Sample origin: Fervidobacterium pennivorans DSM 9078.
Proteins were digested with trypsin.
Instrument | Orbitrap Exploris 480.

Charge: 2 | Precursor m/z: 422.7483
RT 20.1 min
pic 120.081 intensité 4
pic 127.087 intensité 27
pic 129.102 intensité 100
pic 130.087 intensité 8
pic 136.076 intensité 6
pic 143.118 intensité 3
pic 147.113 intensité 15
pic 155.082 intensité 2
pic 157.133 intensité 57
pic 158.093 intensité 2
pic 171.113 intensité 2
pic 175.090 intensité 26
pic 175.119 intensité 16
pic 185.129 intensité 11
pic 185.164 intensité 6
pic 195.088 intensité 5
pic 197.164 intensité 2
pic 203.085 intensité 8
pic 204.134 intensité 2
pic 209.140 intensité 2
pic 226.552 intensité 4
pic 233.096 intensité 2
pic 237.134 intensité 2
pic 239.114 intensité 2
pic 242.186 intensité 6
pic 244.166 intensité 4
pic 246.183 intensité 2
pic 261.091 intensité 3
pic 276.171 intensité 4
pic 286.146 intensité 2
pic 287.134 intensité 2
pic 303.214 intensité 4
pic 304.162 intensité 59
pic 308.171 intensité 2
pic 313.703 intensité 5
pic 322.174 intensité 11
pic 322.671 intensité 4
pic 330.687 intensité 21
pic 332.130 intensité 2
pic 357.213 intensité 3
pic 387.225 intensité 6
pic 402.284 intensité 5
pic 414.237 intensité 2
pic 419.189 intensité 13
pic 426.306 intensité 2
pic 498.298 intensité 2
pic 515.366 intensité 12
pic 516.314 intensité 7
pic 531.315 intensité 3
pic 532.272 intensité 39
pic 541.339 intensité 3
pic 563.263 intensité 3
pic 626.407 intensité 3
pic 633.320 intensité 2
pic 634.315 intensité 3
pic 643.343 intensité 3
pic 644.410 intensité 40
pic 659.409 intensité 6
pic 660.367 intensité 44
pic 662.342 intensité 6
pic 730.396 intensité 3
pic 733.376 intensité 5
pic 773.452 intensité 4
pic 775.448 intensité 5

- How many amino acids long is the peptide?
  The peptide has 7 residues.

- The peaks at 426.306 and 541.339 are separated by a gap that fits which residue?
  A gap of 115.033 fits aspartate (D), residue mass 115.027.

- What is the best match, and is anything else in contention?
  ALKLDER (firm, 99%)

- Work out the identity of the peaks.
  y1 at 175.119; y2 at 304.162; y3 at 419.189; y4 at 532.272; y5 at 660.367; y5(2+) at 330.687; y6 at 773.452; y6(2+) at 387.225; b2 at 185.129; b4 at 426.306; b5 at 541.339; y1-17 at 158.093; y2-17 at 287.134; y5-17 at 643.343; y5-17(2+) at 322.174; a2 at 157.133; p-17(2+) at 414.237; int LK at 242.186; int KLD at 357.213
Looks chimeric with: AMELVRK (2+), giving y1 at 147.113; b2 at 203.085; y2 at 303.214; b3 at 332.130; y3 at 402.284; y4 at 515.366; y5 at 644.410; y6 at 775.448